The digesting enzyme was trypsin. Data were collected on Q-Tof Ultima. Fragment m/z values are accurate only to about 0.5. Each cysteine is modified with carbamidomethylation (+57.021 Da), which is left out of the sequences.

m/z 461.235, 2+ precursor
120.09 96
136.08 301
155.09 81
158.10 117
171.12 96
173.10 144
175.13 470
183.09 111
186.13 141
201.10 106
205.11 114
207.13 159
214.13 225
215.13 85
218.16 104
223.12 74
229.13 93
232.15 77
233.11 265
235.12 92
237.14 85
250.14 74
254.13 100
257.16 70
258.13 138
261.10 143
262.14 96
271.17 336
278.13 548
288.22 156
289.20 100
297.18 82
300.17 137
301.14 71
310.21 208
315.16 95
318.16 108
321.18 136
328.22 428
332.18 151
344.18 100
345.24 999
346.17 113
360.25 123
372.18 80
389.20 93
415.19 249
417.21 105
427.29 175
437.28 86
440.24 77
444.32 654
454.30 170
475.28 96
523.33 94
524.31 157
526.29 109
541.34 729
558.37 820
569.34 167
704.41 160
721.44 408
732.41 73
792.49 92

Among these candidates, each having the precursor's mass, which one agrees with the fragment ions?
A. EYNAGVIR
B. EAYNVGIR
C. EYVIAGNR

Final answer: B, EAYNVGIR.

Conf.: 0.99
Fragment ions: 345.24 y3, 558.37 y5, 541.34 y5-NH3, 444.32 y4, 175.13 y1, 328.22 y3-NH3, 721.44 y6, 271.17 y2-NH3, 136.08 imm(Y), 427.29 y4-NH3, 704.41 y6-NH3, 288.22 y2, 173.10 a2, 158.10 y1-NH3, 183.09 b2-H2O, 201.10 b2, 792.49 y7, 223.12 y4++